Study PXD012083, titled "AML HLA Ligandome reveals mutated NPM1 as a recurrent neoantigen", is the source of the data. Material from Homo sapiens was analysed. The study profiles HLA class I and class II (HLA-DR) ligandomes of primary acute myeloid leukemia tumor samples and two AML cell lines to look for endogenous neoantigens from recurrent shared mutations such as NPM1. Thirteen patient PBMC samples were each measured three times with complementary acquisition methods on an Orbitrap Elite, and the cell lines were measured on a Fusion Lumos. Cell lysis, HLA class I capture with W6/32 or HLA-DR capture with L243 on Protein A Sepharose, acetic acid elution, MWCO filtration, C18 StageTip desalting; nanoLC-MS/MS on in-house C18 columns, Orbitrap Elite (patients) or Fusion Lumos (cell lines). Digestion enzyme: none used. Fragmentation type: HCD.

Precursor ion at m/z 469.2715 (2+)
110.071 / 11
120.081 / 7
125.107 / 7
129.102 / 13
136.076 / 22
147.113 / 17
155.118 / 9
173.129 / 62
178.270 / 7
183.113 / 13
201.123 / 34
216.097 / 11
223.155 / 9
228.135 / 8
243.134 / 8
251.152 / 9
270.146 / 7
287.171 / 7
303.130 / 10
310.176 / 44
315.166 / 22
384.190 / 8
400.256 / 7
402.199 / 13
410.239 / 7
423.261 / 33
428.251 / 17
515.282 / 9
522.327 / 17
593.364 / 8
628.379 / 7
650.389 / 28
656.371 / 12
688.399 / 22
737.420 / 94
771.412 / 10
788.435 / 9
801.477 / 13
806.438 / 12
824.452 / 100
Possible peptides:
1. LSSGAVLYK [0.99]
Mods: none; Molecular formula: C43H72N10O13; Theoretical neutral mass: 936.5280 Da; Precursor mass error: +0.4 ppm; Share of listed intensity explained: 74%; Cleavages seen: 8 of 8; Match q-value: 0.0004; Protein match: Squalene monooxygenase (SQLE, Q14534); Protein positions: 548-556; Species: Homo sapiens; Neutral mass: 936.528 Da; Order not shown by the fragments: none
Fragment assignments: {"y1-H2O": 129.102, "imm(Y)": 136.076, "y1": 147.113, "a2": 173.129, "b2-H2O": 183.113, "b2": 201.123, "internal-SGA": 216.097, "internal-GAV": 228.135, "b3-H2O": 270.146, "internal-SSGA": 303.130, "y2": 310.176, "internal-SGAV": 315.166, "y3": 423.261, "b6": 515.282, "y4": 522.327, "y5": 593.364, "y6": 650.389, "y7": 737.420, "y8-H2O": 806.438, "y8": 824.452}